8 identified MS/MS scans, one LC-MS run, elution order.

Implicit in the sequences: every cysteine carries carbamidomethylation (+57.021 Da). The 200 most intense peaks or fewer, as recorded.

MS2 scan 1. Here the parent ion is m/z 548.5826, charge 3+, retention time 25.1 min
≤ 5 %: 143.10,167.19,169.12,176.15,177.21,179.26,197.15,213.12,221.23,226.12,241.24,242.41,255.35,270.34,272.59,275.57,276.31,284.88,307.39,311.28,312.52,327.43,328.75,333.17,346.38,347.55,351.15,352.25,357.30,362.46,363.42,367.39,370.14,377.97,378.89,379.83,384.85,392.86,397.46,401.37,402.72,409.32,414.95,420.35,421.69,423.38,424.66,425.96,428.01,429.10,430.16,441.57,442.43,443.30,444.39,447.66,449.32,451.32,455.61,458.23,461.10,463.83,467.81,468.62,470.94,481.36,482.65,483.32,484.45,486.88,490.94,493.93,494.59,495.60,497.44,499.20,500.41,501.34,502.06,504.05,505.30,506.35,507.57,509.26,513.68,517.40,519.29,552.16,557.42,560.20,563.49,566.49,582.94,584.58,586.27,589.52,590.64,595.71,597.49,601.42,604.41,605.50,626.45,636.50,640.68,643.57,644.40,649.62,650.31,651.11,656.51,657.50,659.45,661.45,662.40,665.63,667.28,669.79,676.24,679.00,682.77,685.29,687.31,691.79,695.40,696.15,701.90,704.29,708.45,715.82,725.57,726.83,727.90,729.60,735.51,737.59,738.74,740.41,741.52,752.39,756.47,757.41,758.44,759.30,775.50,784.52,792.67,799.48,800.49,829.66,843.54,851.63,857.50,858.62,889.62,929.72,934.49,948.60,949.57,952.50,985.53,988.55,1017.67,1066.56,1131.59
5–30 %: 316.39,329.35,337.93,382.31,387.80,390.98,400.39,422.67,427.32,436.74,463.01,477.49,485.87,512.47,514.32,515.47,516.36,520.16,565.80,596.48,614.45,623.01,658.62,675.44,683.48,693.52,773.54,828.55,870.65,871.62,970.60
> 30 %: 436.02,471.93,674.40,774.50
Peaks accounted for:
327.43 → b3
329.35 → y3
400.39 → y4
401.37 → y4 isotope
427.32 → b8-18^2 or y8-17^2
436.02 → y8^2
485.87 → b9^2
497.44 → y5-17
514.32 → y5
614.45 → b6
658.62 → b12^2
674.40 → y6
675.44 → y6 isotope
773.54 → y7
774.50 → b7
775.50 → b7 isotope
870.65 → y8
970.60 → b9
Candidate: GLRGDDCPVCNAGPR
Probability: 99%
Molecular formula: C64H106N24O23S2 | Bonds covered: 8 of 14 | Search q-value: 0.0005

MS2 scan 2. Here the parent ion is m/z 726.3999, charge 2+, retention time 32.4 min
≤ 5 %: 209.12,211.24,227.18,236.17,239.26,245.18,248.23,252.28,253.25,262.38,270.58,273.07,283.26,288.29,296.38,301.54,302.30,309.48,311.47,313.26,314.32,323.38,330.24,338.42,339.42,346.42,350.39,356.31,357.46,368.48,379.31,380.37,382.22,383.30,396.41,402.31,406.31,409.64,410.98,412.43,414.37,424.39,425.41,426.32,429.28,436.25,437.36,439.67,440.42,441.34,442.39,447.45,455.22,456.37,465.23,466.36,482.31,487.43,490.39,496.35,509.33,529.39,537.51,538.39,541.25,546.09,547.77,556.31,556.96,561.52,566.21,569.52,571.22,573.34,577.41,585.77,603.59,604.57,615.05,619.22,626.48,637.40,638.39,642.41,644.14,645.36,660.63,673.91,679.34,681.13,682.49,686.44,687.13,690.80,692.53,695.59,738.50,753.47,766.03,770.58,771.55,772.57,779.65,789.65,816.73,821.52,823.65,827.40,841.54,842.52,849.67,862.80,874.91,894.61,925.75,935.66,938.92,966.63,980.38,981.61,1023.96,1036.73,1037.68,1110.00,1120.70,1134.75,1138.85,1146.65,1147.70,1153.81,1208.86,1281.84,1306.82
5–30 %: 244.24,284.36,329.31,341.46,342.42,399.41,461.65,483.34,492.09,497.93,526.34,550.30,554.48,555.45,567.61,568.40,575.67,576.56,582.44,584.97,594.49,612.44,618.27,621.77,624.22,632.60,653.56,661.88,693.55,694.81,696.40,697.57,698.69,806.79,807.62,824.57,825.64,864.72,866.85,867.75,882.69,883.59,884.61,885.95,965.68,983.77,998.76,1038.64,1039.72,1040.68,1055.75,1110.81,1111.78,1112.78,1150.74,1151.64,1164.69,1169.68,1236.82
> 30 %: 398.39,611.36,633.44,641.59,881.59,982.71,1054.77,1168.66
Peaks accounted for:
244.24 → y2
341.46 → b4
398.39 → y4
399.41 → y4 isotope
492.09 → y10^2
554.48 → y5
584.97 → y12^2
594.49 → y6-17
611.36 → y6
612.44 → y6 isotope
632.60 → y13-18^2
641.59 → y13^2
693.55 → y7-17
824.57 → y8
825.64 → y8 isotope
841.54 → b9
842.52 → b9 isotope
881.59 → y9
882.69 → y9 isotope
965.68 → y10-17
966.63 → y10-17 isotope
982.71 → y10
983.77 → y10 isotope
1054.77 → b11
1055.75 → b11 isotope
1151.64 → b12
1168.66 → y12
1169.68 → y12 isotope
Candidate: GLIGETGNVGRPGPK
Probability: 99%
Molecular formula: C62H106N20O20 | Bonds covered: 11 of 14 | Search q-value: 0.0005

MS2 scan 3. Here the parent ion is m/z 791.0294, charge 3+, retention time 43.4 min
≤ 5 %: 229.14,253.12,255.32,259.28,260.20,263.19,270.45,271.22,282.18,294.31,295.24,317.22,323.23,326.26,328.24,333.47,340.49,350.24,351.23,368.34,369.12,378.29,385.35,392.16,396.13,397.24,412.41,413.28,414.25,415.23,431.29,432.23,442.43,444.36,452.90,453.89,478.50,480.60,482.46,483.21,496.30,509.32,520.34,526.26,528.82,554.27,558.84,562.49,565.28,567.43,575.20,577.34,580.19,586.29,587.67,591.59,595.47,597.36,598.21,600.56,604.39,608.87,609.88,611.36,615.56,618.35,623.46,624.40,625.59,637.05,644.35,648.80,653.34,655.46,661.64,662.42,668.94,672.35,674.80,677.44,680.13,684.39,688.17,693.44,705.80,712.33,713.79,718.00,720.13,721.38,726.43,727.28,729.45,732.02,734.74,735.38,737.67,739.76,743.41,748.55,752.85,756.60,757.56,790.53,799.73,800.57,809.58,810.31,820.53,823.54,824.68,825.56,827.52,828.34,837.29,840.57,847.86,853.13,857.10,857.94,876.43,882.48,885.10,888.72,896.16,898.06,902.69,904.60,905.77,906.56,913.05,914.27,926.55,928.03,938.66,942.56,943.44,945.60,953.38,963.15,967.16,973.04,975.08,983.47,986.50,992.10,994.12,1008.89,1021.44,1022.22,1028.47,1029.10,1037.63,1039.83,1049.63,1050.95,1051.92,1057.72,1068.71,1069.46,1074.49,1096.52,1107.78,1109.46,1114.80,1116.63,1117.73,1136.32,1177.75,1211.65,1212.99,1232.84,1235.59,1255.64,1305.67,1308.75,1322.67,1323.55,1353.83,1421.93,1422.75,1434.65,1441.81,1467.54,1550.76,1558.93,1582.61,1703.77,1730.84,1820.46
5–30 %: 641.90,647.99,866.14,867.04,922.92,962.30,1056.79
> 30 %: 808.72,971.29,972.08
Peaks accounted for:
413.28 → b5-18
431.29 → b5
432.23 → b5 isotope
452.90 → y7^2
520.34 → y4
624.40 → b7-17
625.59 → b7-17 isotope
647.99 → y18^3
688.17 → y12^2
734.74 → b16^2
808.72 → y15^2
866.14 → y16^2
904.60 → y7
905.77 → y7 isotope
922.92 → y17^2
962.30 → y18-18^2
971.29 → y18^2
1028.47 → y19^2
1039.83 → b21^2
1056.79 → y20^2
Candidate: SGDGNPIDGPSGSNPDDRIPEFK
Probability: 99%
Molecular formula: C99H151N29O39 | Bonds covered: 10 of 22 | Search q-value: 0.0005

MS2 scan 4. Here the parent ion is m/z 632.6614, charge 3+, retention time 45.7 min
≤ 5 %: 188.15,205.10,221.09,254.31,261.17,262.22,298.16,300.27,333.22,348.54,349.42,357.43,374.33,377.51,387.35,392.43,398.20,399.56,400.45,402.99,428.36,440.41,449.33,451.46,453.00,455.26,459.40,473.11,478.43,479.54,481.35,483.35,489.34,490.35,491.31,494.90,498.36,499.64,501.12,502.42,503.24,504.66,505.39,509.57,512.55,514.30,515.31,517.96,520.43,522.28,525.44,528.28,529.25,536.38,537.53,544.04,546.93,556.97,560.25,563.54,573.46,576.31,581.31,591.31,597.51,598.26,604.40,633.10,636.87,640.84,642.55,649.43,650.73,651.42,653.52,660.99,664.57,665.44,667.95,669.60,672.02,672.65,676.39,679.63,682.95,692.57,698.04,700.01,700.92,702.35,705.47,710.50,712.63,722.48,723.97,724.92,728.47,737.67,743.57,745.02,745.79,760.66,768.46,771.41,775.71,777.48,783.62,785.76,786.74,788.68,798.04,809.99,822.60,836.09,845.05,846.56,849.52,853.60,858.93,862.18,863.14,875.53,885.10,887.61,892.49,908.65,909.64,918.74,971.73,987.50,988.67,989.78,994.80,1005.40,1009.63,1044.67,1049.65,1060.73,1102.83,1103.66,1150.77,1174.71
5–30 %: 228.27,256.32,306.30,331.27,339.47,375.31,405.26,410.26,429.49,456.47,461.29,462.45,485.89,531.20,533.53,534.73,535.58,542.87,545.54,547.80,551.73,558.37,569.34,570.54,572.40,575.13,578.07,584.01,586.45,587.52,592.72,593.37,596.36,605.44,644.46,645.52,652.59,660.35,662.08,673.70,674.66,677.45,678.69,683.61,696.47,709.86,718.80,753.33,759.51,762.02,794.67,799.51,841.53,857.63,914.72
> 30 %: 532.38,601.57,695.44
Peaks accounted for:
374.33 → y3
461.29 → y4
462.45 → y4 isotope
485.89 → b8-18^2
532.38 → y5
533.53 → y5 isotope
542.87 → b9-18^2
551.73 → b9^2
601.57 → b10^2
644.46 → b5
645.52 → b5 isotope
674.66 → y12-18^2 or b11-17^2
683.61 → y12^2
695.44 → y6
696.47 → y6 isotope
709.86 → b12-18^2 or b12-17^2
718.80 → b12^2
759.51 → b6
760.66 → b6 isotope
762.02 → b13^2
887.61 → b7
1009.63 → y9
Candidate: RNFILDQTNVYASAQR
Probability: 99%
Molecular formula: C82H130N26O26 | Bonds covered: 9 of 15 | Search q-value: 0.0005

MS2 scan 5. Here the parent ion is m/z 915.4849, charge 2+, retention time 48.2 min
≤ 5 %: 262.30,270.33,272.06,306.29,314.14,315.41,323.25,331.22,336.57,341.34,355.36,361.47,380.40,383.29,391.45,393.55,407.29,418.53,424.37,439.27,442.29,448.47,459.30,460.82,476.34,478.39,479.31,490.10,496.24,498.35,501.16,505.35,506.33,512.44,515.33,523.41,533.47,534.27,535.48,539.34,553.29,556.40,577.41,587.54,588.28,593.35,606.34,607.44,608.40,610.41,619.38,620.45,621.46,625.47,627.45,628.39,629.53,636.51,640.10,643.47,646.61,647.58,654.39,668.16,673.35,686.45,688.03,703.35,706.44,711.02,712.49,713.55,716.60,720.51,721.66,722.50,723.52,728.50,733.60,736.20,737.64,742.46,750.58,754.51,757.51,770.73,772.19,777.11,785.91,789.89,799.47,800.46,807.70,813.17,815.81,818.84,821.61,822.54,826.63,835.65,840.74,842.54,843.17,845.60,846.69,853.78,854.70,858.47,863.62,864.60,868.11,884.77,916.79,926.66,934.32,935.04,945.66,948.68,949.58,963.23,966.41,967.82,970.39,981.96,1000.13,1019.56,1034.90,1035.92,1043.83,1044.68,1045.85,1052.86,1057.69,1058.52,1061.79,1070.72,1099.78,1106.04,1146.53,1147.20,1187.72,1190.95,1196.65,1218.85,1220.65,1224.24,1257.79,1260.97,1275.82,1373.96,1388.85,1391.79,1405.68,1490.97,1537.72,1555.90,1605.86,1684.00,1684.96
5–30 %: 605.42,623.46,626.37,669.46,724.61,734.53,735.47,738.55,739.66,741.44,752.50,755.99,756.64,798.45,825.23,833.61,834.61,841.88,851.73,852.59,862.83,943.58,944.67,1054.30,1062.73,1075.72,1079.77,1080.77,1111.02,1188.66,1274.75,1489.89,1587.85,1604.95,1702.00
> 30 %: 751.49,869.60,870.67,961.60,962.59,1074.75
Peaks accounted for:
323.25 → b3-18
424.37 → b4-18
439.27 → y3
553.29 → y4
556.40 → b5
626.37 → b6-17
627.45 → b6-17 isotope
654.39 → y5
728.50 → a7
734.53 → y6-17
735.47 → y6-17 isotope
738.55 → b7-18
739.66 → b7-17
751.49 → y6
752.50 → y6 isotope
756.64 → b7
757.51 → b7 isotope
851.73 → y15^2
864.60 → y7
869.60 → b8
870.67 → b8 isotope
943.58 → y8-18
948.68 → b9-18
949.58 → b9-17
961.60 → y8
962.59 → y8 isotope
1057.69 → y9-17
1058.52 → y9-17 isotope
1061.79 → b10-18
1062.73 → b10-17
1074.75 → y9
1075.72 → y9 isotope
1079.77 → b10
1080.77 → b10 isotope
1187.72 → y10
1257.79 → y11-17
1274.75 → y11
1275.82 → y11 isotope
1388.85 → y12
1391.79 → b13
1489.89 → y13
1490.97 → y13 isotope
1604.95 → y14
1605.86 → y14 isotope
1684.96 → y15-17
1702.00 → y15
Candidate: KPDTNSIIPLPTNYEK
Probability: 99%
Molecular formula: C82H132N20O27 | Bonds covered: 13 of 15 | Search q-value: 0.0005

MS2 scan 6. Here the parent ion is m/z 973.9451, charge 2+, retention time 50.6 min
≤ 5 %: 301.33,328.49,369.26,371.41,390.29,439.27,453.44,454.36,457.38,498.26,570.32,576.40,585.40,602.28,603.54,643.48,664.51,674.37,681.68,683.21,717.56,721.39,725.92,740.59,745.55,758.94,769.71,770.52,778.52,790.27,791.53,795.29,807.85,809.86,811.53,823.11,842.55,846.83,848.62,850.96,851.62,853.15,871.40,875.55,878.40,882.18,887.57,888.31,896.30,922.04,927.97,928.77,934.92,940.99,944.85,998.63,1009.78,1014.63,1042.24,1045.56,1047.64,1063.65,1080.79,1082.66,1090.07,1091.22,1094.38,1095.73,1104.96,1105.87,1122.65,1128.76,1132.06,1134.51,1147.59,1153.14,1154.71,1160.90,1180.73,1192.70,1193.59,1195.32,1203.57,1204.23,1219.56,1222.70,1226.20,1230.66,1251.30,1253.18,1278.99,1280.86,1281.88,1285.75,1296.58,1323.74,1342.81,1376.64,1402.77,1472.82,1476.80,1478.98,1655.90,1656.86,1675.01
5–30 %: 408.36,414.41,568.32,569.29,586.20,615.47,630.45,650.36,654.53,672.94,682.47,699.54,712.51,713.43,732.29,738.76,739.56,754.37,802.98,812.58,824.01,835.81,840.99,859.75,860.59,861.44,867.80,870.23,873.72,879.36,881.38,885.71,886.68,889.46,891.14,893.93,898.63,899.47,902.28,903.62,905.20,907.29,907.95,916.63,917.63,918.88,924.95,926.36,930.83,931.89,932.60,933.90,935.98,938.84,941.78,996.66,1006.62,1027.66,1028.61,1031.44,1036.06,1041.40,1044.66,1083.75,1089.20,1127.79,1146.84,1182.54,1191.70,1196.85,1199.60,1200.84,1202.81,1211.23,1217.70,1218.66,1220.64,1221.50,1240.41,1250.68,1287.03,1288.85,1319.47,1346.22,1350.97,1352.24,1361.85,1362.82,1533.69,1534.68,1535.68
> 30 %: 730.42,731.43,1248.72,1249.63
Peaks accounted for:
301.33 → b3
390.29 → y4
414.41 → b4
453.44 → b5-18
454.36 → b5-17
568.32 → b6-18
569.29 → b6-17
570.32 → b6-17 isotope
576.40 → y5
682.47 → b7-17
699.54 → b7
712.51 → y7-18
730.42 → y7
739.56 → b8-17
740.59 → b8-17 isotope
824.01 → y16^2
859.75 → y8
886.68 → b9-17
887.57 → b9-17 isotope
899.47 → y9-17
903.62 → b9
916.63 → y9
1014.63 → b10-17
1027.66 → y10-17
1028.61 → y10-17 isotope
1031.44 → b10
1044.66 → y10
1045.56 → y10 isotope
1191.70 → y11
1192.70 → y11 isotope
1199.60 → b12-18
1217.70 → b12
1218.66 → b12 isotope
1230.66 → y12-18
1248.72 → y12
1249.63 → y12 isotope
1361.85 → y13
1362.82 → y13 isotope
1476.80 → y14
1533.69 → y15
1534.68 → y15 isotope
Candidate: QGDIGDIGFQGEPGWDGAK
Probability: 99%
Molecular formula: C85H123N23O30 | Bonds covered: 12 of 18 | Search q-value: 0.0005

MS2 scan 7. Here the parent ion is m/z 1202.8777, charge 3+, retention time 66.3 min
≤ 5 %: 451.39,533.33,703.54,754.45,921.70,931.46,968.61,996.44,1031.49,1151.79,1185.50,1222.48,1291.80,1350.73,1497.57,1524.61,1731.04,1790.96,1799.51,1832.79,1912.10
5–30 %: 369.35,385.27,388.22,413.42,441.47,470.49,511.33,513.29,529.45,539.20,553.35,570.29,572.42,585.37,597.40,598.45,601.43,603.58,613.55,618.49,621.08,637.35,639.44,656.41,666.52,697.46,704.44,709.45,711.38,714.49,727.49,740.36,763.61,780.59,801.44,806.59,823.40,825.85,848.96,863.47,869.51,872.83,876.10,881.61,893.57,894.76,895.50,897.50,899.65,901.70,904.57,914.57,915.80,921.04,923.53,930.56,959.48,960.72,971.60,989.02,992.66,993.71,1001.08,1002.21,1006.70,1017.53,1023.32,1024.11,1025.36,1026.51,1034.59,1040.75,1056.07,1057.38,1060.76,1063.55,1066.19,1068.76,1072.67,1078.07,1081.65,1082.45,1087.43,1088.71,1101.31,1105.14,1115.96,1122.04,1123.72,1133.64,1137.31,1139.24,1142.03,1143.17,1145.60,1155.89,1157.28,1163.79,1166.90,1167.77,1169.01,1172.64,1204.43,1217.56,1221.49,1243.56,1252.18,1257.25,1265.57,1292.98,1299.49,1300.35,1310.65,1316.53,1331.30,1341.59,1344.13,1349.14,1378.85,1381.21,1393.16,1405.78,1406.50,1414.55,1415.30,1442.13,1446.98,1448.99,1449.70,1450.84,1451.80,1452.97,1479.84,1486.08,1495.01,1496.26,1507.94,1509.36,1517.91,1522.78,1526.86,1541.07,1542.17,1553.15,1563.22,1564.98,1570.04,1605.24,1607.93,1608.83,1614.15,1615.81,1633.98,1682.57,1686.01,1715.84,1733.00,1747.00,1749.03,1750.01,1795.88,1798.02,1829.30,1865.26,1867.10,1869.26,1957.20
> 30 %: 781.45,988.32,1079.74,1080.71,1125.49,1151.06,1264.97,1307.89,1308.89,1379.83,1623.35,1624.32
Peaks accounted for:
601.43 → b6-17
618.49 → b6
697.46 → b7-18
780.59 → y7
872.83 → b15^2 or b24^3
893.57 → y8
894.76 → y8 isotope
959.48 → b9
992.66 → y9
993.71 → y9 isotope
1001.08 → y19^2
1023.32 → b18^2
1079.74 → y10 or b19^2
1264.97 → b23^2
1307.89 → y12
1378.85 → y13
1414.55 → b26^2
1446.98 → y26^2
1448.99 → b27-18^2
1633.98 → y16
1749.03 → y17
1750.01 → y17 isotope
Candidate: FSKPGTPEDNFEQEHDDAIAALDSVLSENSSEK
Probability: 90%
Molecular formula: C153H232N40O61 | Bonds covered: 13 of 32 | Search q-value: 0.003

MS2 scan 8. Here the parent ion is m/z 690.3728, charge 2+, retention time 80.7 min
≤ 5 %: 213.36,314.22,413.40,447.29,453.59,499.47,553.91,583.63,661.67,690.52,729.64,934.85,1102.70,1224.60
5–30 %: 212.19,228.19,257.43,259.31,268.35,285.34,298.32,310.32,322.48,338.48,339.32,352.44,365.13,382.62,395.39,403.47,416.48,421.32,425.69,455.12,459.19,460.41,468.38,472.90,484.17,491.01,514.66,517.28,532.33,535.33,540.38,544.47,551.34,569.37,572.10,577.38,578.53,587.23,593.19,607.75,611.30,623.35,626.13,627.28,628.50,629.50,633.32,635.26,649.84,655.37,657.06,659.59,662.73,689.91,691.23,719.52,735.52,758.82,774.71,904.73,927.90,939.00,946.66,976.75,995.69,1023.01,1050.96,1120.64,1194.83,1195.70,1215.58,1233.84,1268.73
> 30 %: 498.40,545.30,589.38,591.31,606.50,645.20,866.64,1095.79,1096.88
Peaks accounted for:
257.43 → a3
268.35 → b3-17
285.34 → b3
606.50 → y5
661.67 → b6
719.52 → y6
774.71 → b7
866.64 → y7
1095.79 → y9
1102.70 → b10-18
1120.64 → b10
1194.83 → y10
1233.84 → b11
Candidate: NAVTQFLCSVLK
Probability: 95%
Molecular formula: C61H102N16O18S | Bonds covered: 7 of 11 | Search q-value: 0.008

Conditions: The sample was taken from Drosophila melanogaster. tagged TIM or PER with kinases, plus PRL-1 or PRL-1 dsRNA. Experimental condition: strain: S2; material: cells, immunoprecipitated gel band. Peptides were generated by digestion with trypsin. The mass spectrometer used was LTQ Orbitrap Elite, with CID as the fragmentation method. Fragment masses are of low resolution, good to about 0.5 m/z.